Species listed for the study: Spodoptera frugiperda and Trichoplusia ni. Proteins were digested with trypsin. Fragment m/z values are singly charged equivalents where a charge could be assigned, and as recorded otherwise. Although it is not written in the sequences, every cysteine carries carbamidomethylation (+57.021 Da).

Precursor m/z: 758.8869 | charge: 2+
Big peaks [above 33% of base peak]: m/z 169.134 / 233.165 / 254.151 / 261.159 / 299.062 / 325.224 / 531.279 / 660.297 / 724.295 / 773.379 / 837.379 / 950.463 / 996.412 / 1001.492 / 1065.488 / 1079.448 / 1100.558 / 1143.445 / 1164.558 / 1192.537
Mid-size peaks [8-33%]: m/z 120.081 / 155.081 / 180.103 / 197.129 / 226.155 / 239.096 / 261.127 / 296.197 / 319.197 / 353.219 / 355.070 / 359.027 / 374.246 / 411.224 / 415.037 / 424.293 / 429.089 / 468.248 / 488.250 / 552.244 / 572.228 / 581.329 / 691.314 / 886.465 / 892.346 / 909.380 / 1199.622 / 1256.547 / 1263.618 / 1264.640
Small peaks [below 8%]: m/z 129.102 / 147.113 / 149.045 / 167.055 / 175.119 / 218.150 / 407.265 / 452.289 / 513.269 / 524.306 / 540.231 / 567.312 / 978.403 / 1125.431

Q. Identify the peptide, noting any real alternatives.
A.
1. VGPVVDILGDEM(+15.99)TR, probability 0.99

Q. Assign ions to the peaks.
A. 1065.49 [y9], 1164.56 [y10], 1001.49 [y9-CH4SO], 724.30 [y6], 837.38 [y7], 1100.56 [y10-CH4SO], 325.22 [a4], 773.38 [y7-CH4SO], 660.30 [y6-CH4SO], 254.15 [b3], 950.46 [y8], 886.47 [y8-CH4SO], 353.22 [b4], 411.22 [internal-PVVD], 552.24 [y4], 226.16 [a3], 424.29 [a5], 1199.62 [y11-CH4SO], 488.25 [y4-CH4SO], 1263.62 [y11], 296.20 [internal-PVV], 524.31 [internal-PVVDI], 567.31 [b6], 452.29 [b5], 175.12 [y1], 129.10 [a2]

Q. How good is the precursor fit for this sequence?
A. Calculated m/z: 758.8874; error: -0.7 ppm.

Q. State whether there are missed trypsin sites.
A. None were missed.

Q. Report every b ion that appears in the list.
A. b3, b4, b5 and b6.

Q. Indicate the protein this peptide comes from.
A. Isocitrate dehydrogenase [NADP] (LOC113504438, A0A7E5WQ99, Trichoplusia ni), residues 42 to 55.